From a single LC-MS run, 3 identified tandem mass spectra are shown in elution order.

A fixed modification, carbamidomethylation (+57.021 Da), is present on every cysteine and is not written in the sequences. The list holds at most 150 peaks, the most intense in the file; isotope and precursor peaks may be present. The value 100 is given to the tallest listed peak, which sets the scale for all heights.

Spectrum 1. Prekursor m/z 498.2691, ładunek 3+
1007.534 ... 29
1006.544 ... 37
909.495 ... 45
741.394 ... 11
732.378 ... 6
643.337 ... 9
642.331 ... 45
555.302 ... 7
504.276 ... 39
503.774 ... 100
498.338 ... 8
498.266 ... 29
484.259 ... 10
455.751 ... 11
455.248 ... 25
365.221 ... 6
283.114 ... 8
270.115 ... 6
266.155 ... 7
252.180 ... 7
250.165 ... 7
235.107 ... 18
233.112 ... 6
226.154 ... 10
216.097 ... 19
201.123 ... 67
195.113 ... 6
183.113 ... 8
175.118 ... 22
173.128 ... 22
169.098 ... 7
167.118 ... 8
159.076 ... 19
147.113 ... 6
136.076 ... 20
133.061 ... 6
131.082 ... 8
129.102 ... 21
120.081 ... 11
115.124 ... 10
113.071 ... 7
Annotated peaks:
175.118  y1+ +R
484.259  y4+ +ATH
555.302  y5+ +A
642.331  y6+ +S
741.394  y7+ +V
909.495  y9+ +PA
455.248  y9++
1006.544  y10+ +P
503.774  y10++
201.123  b2+ +IS
183.113  b2-H2O+
173.128  a2+
498.266  p+++
131.082  internal SA-CO
159.076  internal SA
167.118  internal PP-CO
169.098  internal PA
195.113  internal PP
216.097  internal SQ
455.751  y9++ isotope
504.276  y10++ isotope
643.337  y6+ isotope
Plausible peptides:
  ISASQPPAVSAATHR (near certain, 99%)
Precursor error: +4.1 ppm
Protein: Secondary thiamine-phosphate synthase enzyme (CHLRE_09g396850v5, A0A2K3DD39)
Taxon: Chlamydomonas reinhardtii

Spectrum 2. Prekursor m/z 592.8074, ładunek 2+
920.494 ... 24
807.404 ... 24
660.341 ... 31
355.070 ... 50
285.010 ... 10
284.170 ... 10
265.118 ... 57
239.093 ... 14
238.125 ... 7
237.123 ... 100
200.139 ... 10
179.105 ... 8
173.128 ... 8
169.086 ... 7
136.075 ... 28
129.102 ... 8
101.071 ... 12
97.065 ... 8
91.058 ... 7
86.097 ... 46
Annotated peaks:
284.170  y2+ +HK
660.341  y5+ +YVN
807.404  y6+ +F
920.494  y7+ +L
265.118  b2+ +TY
129.102  y1-H2O+
237.123  a2+
86.097  imm(L/I)
136.075  imm(Y)
238.125  a2+ isotope
Plausible peptides:
  TYLFYVNHK (near certain, 99%)
Precursor error: -2.0 ppm
Protein: Glucosamine/galactosamine-6-phosphate isomerase domain-containing protein (CHLRE_08g370650v5, A0A2K3DH97)
Taxon: Chlamydomonas reinhardtii

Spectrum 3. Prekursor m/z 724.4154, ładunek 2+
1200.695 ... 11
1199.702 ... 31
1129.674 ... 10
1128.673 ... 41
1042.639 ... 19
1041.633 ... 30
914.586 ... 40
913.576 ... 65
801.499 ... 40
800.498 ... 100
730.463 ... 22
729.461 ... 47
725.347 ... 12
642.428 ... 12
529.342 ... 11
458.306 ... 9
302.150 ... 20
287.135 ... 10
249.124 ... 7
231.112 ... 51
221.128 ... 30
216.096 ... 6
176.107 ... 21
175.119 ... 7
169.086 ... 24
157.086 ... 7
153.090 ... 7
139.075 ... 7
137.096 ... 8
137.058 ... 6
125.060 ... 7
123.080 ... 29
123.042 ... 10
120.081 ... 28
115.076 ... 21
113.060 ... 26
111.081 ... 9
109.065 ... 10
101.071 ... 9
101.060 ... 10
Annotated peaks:
175.119  y1+ +R
458.306  y4+ +ALV
529.342  y5+ +A
642.428  y6+ +L
729.461  y7+ +S
800.498  y8+ +A
913.576  y9+ +L
1041.633  y10+ +Q
1128.673  y11+ +S
1199.702  y12+ +A
249.124  b2+ +FT
231.112  b2-H2O+
302.150  b3-H2O+
221.128  a2+
216.096  internal SQ
287.135  internal ASQ
101.071  imm(Q)
120.081  imm(F)
730.463  y7+ isotope
801.499  y8+ isotope
914.586  y9+ isotope
1042.639  y10+ isotope
1129.674  y11+ isotope
Plausible peptides:
  FTASQLASLAALVR (near certain, 99%)
Precursor error: -2.2 ppm
Protein: VWFA domain-containing protein (CHLRE_09g401900v5, A0A2K3DCR6)
Taxon: Chlamydomonas reinhardtii

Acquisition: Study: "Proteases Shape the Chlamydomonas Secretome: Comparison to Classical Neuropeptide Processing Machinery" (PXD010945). Sample origin: Chlamydomonas reinhardtii. Soluble secretome of mating Chlamydomonas reinhardtii gametes (plus and minus mixed) was analysed to find proteases and cleaved extracellular matrix proteins such as pherophorins. Proteins were fractionated by SDS-PAGE gel slices and identified by LC-MS/MS. Runs are replicate secretome preparations without a comparison between conditions. Sample conditions: material: soluble secretome of mating gametes; extract: SDS-PAGE gel slice, tryptic digest. The peptides result from digestion with trypsin. The data come from Orbitrap Fusion.